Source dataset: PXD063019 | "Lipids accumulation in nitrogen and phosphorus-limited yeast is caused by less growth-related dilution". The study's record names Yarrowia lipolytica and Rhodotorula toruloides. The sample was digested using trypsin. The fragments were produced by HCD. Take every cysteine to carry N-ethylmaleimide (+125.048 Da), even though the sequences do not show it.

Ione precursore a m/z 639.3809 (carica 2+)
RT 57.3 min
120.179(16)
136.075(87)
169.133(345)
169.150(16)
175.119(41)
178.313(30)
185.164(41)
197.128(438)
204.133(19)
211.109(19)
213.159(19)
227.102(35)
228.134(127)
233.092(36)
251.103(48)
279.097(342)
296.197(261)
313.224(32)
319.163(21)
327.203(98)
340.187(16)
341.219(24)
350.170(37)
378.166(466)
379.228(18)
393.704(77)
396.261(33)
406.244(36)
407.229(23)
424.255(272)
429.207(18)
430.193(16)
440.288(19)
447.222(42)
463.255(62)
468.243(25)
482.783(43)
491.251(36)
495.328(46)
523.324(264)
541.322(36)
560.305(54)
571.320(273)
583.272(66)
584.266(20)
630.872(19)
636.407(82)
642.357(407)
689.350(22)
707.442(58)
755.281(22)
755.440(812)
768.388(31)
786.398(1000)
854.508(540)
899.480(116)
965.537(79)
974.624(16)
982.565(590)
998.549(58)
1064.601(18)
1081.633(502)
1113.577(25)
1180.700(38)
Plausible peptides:
#1 PVVQVIAPAVER - 0.99
Modified residues: none; Chemical formula: C58H100N16O16; Monoisotopic mass: 1276.7503 Da; Bond coverage: 8 of 11; Protein: Phosphatidate cytidylyltransferase (FGENESH: predicted gene_3.119, A0A0K3CAZ9); Location: 130-141; Protein's organism: Rhodotorula toruloides; Measured neutral mass: 1276.747 Da; Order not shown by the fragments: P8-E11
Assigned peaks: 755.440 is y7; 982.565 is y9; 854.508 is y8; 1081.633 is y10; 197.128 is b2; 642.357 is y6; 169.133 is a2; 571.320 is y5; 424.255 is b4; 523.324 is b5; 296.197 is b3; 228.134 is int VQ; 327.203 is int VVQ; 636.407 is b6; 965.537 is y9-NH3; 707.442 is b7; 495.328 is a5; 482.783 is y9-H2O 2+; 175.119 is y1; 185.164 is int VI-CO; 1180.700 is y11; 541.322 is y10 2+; 406.244 is b4-H2O; 396.261 is a4; 341.219 is int QVI; 407.229 is b4-NH3; 213.159 is int VI; 440.288 is int VQVI; 630.872 is p-NH3 2+; 1064.601 is y10-NH3